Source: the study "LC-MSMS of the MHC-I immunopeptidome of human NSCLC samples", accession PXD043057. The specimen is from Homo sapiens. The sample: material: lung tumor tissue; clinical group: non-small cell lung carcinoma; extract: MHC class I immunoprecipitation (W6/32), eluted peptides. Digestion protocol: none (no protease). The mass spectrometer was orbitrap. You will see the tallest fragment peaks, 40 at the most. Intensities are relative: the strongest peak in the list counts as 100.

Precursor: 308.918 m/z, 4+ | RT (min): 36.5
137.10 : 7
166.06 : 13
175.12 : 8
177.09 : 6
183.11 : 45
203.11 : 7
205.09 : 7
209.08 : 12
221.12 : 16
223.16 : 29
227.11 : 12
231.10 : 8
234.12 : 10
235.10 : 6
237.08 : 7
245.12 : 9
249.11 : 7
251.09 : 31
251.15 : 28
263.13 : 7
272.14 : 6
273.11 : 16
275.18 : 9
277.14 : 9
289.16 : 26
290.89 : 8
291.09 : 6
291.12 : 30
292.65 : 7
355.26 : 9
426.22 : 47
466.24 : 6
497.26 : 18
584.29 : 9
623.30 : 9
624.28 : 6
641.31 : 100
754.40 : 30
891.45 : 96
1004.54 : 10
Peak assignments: 175.12 (y1 +R), 289.16 (y2 +N), 426.22 (y3 +H), 497.26 (y4 +A), 584.29 (y5 +S), 292.65 (y5++), 641.31 (y6 +G), 754.40 (y7 +I), 891.45 (y8 +H), 1004.54 (y9 +L), 272.14 (y2-NH3), 623.30 (y6-H2O), 624.28 (y6-NH3), 223.16 (LH-CO internal), 251.15 (LH internal)
ID: EVLHIGSAHNR
Conf.: very high
Chemical formula: C52H85N19O16
Share of listed intensity explained: 59%
Cleavages seen: 9 of 10
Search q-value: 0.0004
Source protein: PDZ and LIM domain protein 1 (PDLIM1, O00151)
Residues: 112-122
Organism: Homo sapiens
Neutral mass: 1231.643 Da